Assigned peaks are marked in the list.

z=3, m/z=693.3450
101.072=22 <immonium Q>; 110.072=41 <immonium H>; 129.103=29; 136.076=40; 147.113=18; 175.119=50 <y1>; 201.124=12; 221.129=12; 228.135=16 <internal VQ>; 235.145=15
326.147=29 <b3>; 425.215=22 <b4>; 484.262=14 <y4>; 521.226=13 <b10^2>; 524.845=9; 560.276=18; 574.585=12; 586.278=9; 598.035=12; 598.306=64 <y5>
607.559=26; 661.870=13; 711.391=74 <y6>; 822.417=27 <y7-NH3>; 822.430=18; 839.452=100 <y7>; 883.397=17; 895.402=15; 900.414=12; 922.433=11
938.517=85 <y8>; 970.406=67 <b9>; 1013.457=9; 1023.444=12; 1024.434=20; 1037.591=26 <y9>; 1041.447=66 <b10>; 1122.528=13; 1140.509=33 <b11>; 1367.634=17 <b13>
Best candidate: STHVMQDNGAVVQLNATHR
Probability correct: 99%
Modifications: none | Elemental formula: C85H140N30O29S | Error: +0.4 ppm | Explained intensity: 68% | Cleavages seen: 10 of 18 | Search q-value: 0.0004 | Protein match: Calcium-transporting ATPase (Tb05.27M3.570, Q57Z55) | Measured neutral mass: 2077.013 Da

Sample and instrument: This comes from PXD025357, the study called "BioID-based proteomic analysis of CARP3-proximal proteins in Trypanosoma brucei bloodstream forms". Source organism: Trypanosoma brucei. Conditions of this sample: material: cells; time: bloodstream form. The digesting enzyme was trypsin. Acquisition instrument: Q Exactive. Multiply charged fragments may be listed at their singly charged m/z, since the data were charge-deconvoluted.